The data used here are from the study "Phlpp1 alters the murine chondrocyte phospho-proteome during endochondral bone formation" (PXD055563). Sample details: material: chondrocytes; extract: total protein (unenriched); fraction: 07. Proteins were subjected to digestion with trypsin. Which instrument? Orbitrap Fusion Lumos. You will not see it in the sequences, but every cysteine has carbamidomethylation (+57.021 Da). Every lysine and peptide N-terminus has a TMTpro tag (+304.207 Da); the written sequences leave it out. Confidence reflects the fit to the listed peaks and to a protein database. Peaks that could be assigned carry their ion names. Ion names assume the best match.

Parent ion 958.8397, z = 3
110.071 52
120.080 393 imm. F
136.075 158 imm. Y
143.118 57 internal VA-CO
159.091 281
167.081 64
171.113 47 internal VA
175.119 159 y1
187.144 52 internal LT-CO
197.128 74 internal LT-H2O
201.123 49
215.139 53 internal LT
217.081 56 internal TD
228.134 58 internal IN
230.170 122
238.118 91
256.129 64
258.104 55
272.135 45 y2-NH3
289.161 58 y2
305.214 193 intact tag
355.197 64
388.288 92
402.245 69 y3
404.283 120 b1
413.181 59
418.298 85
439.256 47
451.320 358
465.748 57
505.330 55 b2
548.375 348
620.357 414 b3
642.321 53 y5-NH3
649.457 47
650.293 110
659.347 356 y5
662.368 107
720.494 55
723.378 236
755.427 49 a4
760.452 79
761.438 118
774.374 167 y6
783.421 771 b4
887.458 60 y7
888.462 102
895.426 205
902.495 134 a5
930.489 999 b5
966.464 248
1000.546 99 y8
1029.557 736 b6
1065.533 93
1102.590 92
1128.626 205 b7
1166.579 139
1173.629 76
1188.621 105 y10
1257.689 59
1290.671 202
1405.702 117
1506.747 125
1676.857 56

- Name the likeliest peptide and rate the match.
    VTDYFVVAGLTDTSTLLDQEINR - secure